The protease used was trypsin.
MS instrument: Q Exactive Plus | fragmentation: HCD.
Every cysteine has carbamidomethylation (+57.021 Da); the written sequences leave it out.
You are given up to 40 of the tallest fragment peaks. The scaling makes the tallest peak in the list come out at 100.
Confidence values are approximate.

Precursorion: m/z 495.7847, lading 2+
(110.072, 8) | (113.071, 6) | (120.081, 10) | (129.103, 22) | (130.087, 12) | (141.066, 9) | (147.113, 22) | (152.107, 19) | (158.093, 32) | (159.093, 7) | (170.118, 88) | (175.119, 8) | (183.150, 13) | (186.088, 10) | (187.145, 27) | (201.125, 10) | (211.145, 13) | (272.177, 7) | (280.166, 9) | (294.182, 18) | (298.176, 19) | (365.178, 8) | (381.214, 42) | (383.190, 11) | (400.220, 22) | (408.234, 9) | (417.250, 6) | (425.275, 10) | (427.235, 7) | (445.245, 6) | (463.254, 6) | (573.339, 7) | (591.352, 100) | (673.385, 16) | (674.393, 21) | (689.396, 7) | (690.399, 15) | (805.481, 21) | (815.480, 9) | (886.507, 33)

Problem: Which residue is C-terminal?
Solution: K, that is, lysine.

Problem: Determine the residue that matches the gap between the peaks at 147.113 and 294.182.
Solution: Difference 147.069, in line with phenylalanine (F) (residue mass 147.068).

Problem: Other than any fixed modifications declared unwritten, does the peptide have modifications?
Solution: Yes: hydroxyisobutyrylation on K3.

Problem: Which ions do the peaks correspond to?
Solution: 147.113 (y1); 294.182 (y2); 381.214 (y3); 591.352 (y5); 805.481 (y6); 186.088 (b2); 400.220 (b3); 129.103 (y1-H2O); 130.087 (y1-NH3); 573.339 (y5-H2O); 383.190 (b3-NH3); 158.093 (a2); 183.150 (int PL-CO); 201.125 (int LS); 211.145 (int PL); 280.166 (int PLS-H2O); 298.176 (int PLS); 425.275 (int K[hydroxyisobutyryl]PL); 445.245 (int PLSF); 120.081 (immonium F)

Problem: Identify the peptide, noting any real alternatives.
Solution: {"NAK[hydroxyisobutyryl]PLSFK": "90%"}

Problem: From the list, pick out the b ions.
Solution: b2 and b3.

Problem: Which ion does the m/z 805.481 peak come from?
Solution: m/z 805.481 is due to y6, that is, the last 6 residues (KPLSFK), charge 1+.

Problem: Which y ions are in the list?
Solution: y1, y2, y3, y5 and y6.

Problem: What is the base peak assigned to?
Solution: m/z 591.352: y5, the last 5 residues (PLSFK), charge 1+.